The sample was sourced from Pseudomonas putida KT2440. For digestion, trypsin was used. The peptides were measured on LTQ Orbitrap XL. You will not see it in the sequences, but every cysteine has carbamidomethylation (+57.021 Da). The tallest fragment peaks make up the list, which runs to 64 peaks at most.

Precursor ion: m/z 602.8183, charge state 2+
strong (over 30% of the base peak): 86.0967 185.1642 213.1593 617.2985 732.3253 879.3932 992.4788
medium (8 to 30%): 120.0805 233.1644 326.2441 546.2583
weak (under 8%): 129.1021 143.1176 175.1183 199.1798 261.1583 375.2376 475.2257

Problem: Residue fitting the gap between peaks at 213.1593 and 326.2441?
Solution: The gap comes to 113.0848. The residue that fits is leucine or isoleucine (L/I), residue mass 113.0841.

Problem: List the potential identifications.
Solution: VLLFDAANGER (prob. 0.99)

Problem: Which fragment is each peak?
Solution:
175.1183	y1
475.2257	y4
546.2583	y5
617.2985	y6
732.3253	y7
879.3932	y8
992.4788	y9
213.1593	b2
326.2441	b3
185.1642	a2
233.1644	int(LF-CO)
261.1583	int(LF)
86.0967	immonium L/I
120.0805	immonium F

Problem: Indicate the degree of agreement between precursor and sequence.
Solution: The calculated value is m/z 602.8197, and the resulting error is -2.3 ppm.

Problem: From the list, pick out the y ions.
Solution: y1, y4, y5, y6, y7, y8 and y9.